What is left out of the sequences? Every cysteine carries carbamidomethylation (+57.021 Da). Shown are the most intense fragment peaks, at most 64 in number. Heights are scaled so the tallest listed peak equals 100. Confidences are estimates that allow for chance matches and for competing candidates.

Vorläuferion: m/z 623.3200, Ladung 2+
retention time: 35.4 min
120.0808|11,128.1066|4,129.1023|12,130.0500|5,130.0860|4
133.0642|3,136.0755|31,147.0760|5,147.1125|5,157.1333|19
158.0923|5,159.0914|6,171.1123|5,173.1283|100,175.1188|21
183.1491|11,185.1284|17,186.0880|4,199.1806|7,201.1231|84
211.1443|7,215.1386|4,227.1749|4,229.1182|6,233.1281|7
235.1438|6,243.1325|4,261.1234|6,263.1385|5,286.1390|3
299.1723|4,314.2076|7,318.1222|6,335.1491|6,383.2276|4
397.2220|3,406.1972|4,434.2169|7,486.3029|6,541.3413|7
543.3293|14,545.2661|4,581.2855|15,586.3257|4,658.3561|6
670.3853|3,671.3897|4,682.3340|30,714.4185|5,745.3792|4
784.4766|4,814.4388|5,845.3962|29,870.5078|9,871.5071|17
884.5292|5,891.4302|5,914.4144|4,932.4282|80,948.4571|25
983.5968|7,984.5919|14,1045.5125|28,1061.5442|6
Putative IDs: {"SLISYTFVCR": "very strong"}
Modifications: only the fixed ones; Chemical formula: C56H88N14O16S; Precursor mass error: +2.5 ppm; Explained intensity: 61%; Bond coverage: 8 of 9; Protein: CD177 antigen (CD177, Q8N6Q3); Location: 96-105; Protein's organism: Homo sapiens; Neutral mass: 1244.625 Da; Residues the ladder does not order: S1-L2
Peaks accounted for:
- y1, 175.1188
- y2, 335.1491
- y3, 434.2169
- y4, 581.2855
- y5, 682.3340
- y6, 845.3962
- y7, 932.4282
- y8, 1045.5125
- b2, 201.1231
- b3, 314.2076
- y1-NH3, 158.0923
- y2-NH3, 318.1222
- y7-H2O, 914.4144
- b4-H2O, 383.2276
- a2, 173.1283
- internal LI-CO, 199.1806
- internal LI, 227.1749
- immonium F, 120.0808
- immonium Y, 136.0755

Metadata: Taxon: Homo sapiens. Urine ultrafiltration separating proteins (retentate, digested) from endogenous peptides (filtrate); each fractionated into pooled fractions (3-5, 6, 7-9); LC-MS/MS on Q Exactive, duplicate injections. Recorded for this sample: material: urine; clinical group: healthy; extract: protein fraction (ultrafiltration retentate, digested); fraction: fraction 3-5; method: LC-MS/MS, Q Exactive. Fragmentation: HCD.